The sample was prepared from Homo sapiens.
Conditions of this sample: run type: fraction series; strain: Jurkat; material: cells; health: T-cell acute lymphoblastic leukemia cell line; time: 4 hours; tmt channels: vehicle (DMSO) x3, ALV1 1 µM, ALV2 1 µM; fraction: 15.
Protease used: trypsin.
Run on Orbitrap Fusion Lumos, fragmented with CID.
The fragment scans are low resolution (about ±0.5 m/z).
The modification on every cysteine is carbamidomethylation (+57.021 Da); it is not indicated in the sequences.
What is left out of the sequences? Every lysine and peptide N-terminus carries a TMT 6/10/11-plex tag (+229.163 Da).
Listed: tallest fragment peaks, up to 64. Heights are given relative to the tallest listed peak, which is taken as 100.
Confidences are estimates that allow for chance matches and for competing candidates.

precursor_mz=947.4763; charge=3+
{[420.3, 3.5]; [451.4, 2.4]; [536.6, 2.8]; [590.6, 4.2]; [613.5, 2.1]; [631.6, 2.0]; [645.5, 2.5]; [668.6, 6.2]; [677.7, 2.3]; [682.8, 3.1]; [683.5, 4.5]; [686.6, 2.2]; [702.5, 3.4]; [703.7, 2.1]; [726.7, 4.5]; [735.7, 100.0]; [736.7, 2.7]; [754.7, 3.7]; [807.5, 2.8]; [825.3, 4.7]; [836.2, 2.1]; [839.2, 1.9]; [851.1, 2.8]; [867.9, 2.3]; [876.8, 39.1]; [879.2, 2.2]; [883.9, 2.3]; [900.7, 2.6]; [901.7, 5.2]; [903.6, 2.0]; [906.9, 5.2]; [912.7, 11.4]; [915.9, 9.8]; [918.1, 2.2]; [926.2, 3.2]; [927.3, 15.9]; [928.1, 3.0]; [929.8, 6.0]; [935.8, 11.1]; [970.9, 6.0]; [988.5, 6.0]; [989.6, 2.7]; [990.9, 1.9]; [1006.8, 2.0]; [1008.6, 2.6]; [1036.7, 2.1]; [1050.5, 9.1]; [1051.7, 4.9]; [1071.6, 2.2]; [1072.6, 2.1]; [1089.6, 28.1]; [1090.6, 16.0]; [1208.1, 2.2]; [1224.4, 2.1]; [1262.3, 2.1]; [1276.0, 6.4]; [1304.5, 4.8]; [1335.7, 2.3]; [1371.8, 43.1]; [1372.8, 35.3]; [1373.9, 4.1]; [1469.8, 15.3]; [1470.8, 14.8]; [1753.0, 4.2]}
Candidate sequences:
1. AQTTAQASTPGQPPPQPQAPSHAAGQS (strong)
Modified residues: only the fixed ones | Calculated mass: 2839.4052 Da | Precursor mass error: +0.7 ppm | Matched intensity: 63% | Cleavages seen: 8 of 26 | From protein: E1A-binding protein p400 (EP400, Q96L91) | Residues: 1556-1582 | Specificity: one end was not made by the enzyme | Residues the ladder does not order: A1-T4, Q6-S8, P10-Q12, P13-Q16, P17-Q18, A19-G25, Q26-S27
Annotated peaks: y11 (1050.5) | y15 (1469.8) | y15^2 (735.7) | y18^2 (876.8) | y19^2 (927.3) | b4 (631.6) | b5 (702.5) | b8 (988.5) | b9 (1089.6) | b12 (1371.8) | b18^2 (1008.6) | b25^2 (1304.5) | y9-H2O (807.5) | b4-H2O (613.5) | b9-H2O (1071.6) | b17-H2O^2 (935.8) | b8+i (989.6) | y11+i (1051.7) | b9+i (1090.6) | y15+i (1470.8)